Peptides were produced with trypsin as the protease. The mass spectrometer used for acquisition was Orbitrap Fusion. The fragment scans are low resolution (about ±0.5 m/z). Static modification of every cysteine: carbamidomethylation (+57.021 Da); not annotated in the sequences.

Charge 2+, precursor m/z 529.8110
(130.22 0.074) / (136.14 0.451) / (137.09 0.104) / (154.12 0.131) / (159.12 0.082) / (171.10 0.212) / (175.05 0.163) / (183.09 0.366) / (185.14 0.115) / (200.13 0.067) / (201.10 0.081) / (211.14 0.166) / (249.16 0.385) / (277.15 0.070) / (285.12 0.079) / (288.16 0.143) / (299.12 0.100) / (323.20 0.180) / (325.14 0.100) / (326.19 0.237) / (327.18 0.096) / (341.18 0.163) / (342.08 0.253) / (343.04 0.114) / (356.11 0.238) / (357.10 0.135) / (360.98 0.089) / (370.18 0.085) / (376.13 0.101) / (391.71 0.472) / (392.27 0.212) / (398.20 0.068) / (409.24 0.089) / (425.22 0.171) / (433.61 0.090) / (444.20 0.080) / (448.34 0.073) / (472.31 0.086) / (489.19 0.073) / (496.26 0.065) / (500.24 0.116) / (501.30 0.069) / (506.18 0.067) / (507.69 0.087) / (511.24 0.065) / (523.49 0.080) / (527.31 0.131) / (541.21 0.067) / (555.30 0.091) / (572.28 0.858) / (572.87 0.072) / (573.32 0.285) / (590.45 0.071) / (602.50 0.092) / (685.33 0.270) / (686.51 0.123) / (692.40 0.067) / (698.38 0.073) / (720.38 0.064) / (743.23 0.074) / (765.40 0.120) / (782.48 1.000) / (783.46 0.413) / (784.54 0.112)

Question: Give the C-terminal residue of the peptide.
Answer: Arginine, R.

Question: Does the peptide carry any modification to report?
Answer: Modifications to report: none.

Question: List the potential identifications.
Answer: YLPIFHLR
P(correct): 99%

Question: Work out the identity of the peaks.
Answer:
175.05	y(1)
249.16	a(2)
277.15	b(2)
288.16	y(2)
356.11	b(3)-H2O
391.71	y(6)^2
425.22	y(3)
448.34	y(7)^2
555.30	y(4)-NH3
572.28	y(4)
685.33	y(5)
686.51	y(5) 13C
765.40	y(6)-NH3
782.48	y(6)
783.46	y(6) 13C

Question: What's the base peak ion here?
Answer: The ion at m/z 782.48 is y(6), corresponding to the last 6 residues (PIFHLR), charge 1+.

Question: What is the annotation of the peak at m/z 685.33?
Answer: Identity of m/z 685.33: y(5) - the last 5 residues (IFHLR), charge 1+.

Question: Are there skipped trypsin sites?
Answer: It has none.

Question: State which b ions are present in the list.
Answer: b2.